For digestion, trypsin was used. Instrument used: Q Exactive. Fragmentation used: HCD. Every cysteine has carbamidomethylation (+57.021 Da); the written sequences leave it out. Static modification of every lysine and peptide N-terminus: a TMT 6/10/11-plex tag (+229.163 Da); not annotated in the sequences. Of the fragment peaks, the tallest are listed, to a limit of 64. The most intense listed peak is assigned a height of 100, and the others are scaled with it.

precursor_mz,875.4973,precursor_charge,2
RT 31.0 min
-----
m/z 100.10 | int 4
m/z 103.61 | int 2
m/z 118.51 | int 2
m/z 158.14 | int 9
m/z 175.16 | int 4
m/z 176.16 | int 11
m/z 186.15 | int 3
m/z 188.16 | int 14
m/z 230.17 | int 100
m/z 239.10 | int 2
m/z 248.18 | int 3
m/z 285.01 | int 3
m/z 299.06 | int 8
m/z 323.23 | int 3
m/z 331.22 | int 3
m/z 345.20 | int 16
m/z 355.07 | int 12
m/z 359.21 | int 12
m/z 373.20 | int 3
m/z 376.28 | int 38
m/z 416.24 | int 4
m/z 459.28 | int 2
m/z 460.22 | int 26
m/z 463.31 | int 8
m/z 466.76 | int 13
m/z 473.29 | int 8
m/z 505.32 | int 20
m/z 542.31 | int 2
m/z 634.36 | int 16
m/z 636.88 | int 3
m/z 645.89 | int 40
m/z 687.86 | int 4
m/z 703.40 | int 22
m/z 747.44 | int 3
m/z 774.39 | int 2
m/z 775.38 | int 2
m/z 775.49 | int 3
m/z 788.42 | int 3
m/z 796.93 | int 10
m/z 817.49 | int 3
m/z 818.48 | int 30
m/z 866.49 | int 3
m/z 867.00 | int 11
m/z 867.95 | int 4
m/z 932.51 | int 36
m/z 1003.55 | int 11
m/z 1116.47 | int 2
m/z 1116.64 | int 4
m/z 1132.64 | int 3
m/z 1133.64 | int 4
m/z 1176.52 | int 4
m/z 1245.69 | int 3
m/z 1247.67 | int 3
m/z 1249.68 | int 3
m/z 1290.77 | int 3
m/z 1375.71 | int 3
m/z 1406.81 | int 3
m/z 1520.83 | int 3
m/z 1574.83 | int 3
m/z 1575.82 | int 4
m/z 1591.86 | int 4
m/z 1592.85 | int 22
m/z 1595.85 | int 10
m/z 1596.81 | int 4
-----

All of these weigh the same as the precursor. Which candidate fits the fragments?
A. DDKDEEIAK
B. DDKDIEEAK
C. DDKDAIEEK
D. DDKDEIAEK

Best fit: C
Per candidate, the matched b and y ions number 11 for A, 11 for B, 16 for C and 13 for D.

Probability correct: 99%
Assignments: intact tag at 230.17; b1 at 345.20; y1 at 376.28; b2 at 460.22; b4²⁺ at 466.76; internal DK at 473.29; y2 at 505.32; y3 at 634.36; y7-H2O²⁺ at 636.88; y7²⁺ at 645.89; b8²⁺ at 687.86; y8²⁺ at 703.40; y4 at 747.44; b3 at 817.49; y5 at 818.48; prec-H2O²⁺ at 866.49; b4 at 932.51; b5 at 1003.55; b6 at 1116.64; y7 at 1290.77